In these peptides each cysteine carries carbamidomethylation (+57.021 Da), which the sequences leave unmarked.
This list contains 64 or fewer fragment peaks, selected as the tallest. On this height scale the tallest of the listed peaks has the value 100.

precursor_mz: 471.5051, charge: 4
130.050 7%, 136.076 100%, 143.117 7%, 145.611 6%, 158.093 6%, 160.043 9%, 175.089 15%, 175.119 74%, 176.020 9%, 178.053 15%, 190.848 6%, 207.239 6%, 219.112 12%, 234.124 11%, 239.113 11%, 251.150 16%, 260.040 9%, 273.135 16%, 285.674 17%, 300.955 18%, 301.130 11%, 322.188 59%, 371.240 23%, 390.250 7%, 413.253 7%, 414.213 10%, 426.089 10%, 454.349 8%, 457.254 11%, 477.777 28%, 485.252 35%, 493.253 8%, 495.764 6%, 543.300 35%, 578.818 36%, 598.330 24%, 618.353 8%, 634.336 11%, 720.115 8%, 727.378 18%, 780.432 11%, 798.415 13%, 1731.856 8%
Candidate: ALHYLEAMENARIPVR (confidence 99%)
PTMs: none
Molecular formula: C83H135N25O23S
Monoisotopic mass: 1881.9883 Da
Intensity explained: 71%
Cleavages seen: 9 of 15
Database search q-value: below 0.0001
Source protein: Pentacotripeptide-repeat region of PRORP domain-containing protein (LtaPh_2017200, A0A640KET7)
Residues: 589-604
Precursor neutral mass: 1881.991 Da
Stretches of unproven order: A1-H3, N10-I13, P14-V15
Annotation: imm Y at 136.076, y1-NH3 at 158.093, y1 at 175.119, b4-H2O++ at 234.124, internal LH at 251.150, internal HY-CO at 273.135, internal HY at 301.130, b3 at 322.188, y3 at 371.240, y7++ at 413.253, internal LHY at 414.213, a4 at 457.254, y8++ at 477.777, b4 at 485.252, y9++ at 543.300, y10++ at 578.818, b5 at 598.330, y11-H2O++ at 634.336, b6 at 727.378, b7 at 798.415

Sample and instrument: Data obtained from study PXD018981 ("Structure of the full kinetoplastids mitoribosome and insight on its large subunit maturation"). Organisms in this study: Leishmania tarentolae and Trypanosoma cruzi cruzi. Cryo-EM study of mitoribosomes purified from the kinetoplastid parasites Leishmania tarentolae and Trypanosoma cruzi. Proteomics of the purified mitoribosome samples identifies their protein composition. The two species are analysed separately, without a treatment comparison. The protease used was trypsin. For these measurements the instrument was Q Exactive and fragmentation was done by HCD.